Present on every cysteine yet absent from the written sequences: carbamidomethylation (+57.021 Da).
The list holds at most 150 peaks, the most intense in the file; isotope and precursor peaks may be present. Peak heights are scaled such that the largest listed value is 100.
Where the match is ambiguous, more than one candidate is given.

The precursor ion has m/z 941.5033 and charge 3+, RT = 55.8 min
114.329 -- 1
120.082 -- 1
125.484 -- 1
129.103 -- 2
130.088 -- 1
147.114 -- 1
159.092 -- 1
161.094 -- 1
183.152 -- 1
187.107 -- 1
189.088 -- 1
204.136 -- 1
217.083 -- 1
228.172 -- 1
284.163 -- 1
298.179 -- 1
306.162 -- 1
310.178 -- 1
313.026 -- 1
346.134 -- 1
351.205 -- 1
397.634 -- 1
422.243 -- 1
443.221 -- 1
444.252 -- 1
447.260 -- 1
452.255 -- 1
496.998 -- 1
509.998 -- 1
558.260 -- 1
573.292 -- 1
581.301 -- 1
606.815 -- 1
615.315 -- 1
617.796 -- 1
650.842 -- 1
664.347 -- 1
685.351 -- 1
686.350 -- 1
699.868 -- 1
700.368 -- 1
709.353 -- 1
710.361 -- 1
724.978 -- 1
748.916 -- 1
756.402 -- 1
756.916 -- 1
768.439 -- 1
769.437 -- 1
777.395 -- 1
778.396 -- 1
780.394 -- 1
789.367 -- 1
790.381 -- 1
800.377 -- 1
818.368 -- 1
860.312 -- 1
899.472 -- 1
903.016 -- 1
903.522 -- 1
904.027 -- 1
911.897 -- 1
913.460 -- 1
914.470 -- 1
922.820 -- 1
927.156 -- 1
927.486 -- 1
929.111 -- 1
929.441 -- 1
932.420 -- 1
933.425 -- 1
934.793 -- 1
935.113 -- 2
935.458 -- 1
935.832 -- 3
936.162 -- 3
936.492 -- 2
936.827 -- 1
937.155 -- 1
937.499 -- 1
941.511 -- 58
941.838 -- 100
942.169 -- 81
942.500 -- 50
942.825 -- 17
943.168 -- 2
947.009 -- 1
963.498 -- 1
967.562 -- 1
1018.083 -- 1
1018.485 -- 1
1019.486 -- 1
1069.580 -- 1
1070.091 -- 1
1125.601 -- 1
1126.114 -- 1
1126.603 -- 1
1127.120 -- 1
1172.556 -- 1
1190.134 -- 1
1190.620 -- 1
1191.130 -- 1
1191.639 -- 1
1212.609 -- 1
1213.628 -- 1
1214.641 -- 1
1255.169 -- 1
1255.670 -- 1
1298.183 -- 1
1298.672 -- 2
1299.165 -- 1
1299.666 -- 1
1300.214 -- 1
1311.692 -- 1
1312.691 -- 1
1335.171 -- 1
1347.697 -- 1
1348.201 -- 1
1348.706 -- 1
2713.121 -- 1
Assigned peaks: 306.162 y2+, 443.221 y3+, 685.351 y5+, 800.377 y6+, 913.460 y7+, 1212.609 y10+, 606.815 y10++, 1311.692 y11+, 903.016 y16++, 1125.601 y20++, 1190.134 y21++, 1298.183 y23++, 1347.697 y24++, 228.172 b2+, 444.252 b4+, 573.292 b5+, 789.367 b7+, 1018.485 b9+, 558.260 b10++, 664.347 b12++, 699.868 b13++, 756.402 b14++, 1069.580 b20++, 298.179 b3-NH3+, 947.009 b18-NH3++, 935.832 precursor-NH3+++, 187.107 int VS, 189.088 int SE-CO, 217.083 int SE, 686.350 y5+ iso1, 700.368 b13++ iso1, 903.522 y16++ iso1, 904.027 y16++ iso2, 914.470 y7+ iso1, 936.162 precursor-NH3+++ iso1, 936.492 precursor-NH3+++ iso2, 936.827 precursor-NH3+++ iso3, 1019.486 b9+ iso1, 1070.091 b20++ iso1, 1312.691 y11+ iso1, 1348.201 y24++ iso1, 1348.706 y24++ iso2
Candidate peptides:
1. KVSEESETQPLVALVGNKIDLEHMR | near certain, 99%
PTMs: none
Backbone bonds with an ion: 16 of 24
Protein: Ras-related protein Rab-28 (RAB28, P51157)
Precursor neutral mass: 2821.488 Da
Order taken from the database: S3-E4, S6-E7, T8-Q9, L11-V12, G16-K18, L21-E22, M24-R25

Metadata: The sample material stems from Homo sapiens. enzyme=trypsin. The method of fragmentation was HCD.